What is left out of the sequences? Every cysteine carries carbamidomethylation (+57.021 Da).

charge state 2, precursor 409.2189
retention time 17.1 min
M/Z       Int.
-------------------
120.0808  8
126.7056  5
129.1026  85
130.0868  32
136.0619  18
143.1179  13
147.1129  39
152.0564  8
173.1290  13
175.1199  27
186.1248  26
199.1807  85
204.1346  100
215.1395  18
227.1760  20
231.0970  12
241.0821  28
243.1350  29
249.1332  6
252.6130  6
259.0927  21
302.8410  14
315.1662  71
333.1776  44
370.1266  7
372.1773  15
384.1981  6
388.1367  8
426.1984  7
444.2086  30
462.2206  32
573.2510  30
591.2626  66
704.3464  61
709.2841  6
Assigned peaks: 147.11 (y1 +K); 204.13 (y2 +G); 333.18 (y3 +E); 462.22 (y4 +E); 591.26 (y5 +E); 704.35 (y6 +L); 227.18 (b2 +IL); 129.10 (y1-H2O); 130.09 (y1-NH3); 186.12 (y2-H2O); 315.17 (y3-H2O); 444.21 (y4-H2O); 573.25 (y5-H2O); 199.18 (a2); 215.14 (int(LE-CO)); 231.10 (int(EE-CO)); 241.08 (int(EE-H2O)); 243.14 (int(LE)); 259.09 (int(EE)); 370.13 (int(EEE-H2O)); 372.18 (int(LEE)); 388.14 (int(EEE))
Candidate: ILEEEGK
Estimated confidence: 99%
Mods: none
Precursor error: +0.4 ppm
Cleavages seen: 6 of 6
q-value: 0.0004
Observed mass: 816.423 Da

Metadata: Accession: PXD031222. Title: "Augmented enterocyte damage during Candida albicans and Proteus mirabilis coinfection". Organisms in this study: Candida albicans and Proteus mirabilis HI4320. The study asks why coinfection of enterocytes with Candida albicans and Proteus mirabilis causes more host cell damage than either microbe alone. For proteomics, P. mirabilis was grown in plain cell culture medium (KBM) or in Candida-conditioned KBM (CCM) for 5 h. Bacterial pellets (proteome) and supernatants (secretome) were analysed to compare hemolysin HpmA abundance. Digestion of the proteins employed trypsin. The instrument in this experiment was Q Exactive HF.